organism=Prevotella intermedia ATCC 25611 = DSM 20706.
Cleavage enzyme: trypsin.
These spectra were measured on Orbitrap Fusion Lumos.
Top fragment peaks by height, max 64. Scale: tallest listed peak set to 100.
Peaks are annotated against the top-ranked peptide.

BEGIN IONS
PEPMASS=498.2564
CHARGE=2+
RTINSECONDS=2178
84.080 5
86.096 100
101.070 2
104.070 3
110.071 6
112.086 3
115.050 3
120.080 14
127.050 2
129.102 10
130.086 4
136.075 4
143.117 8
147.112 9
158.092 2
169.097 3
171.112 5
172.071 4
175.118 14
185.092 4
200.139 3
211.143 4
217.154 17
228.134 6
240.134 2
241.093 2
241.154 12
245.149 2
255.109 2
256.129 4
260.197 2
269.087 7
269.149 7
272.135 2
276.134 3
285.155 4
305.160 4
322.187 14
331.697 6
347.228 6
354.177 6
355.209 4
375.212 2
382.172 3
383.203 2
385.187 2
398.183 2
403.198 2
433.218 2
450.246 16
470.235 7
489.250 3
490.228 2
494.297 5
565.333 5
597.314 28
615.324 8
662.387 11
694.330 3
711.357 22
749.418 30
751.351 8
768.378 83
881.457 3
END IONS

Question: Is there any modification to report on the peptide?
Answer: No modifications to list.

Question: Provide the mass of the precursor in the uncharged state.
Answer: By the relation M = (m/z − 1.00728) × 2, M is 994.498 Da.

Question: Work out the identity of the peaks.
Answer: y1 175.12; y2 322.19; y3 450.25; y4 597.31; y5 711.36; y6 768.38; y7 881.46; b2 115.05; b3 228.13; b4 285.16; y1-NH3 158.09; y2-NH3 305.16; y3-NH3 433.22; y5-NH3 694.33; y6-NH3 751.35; b5-NH3 382.17; a3 200.14; precursor-H2O++ 489.25; GL-CO internal 143.12; GL internal 171.11; GN internal 172.07; FQ internal 276.13; L/I immonium 86.10; Q immonium 101.07; R-NH3 immonium 112.09; F immonium 120.08

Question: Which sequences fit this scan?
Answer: GGLGNFQFR [firm, 99%]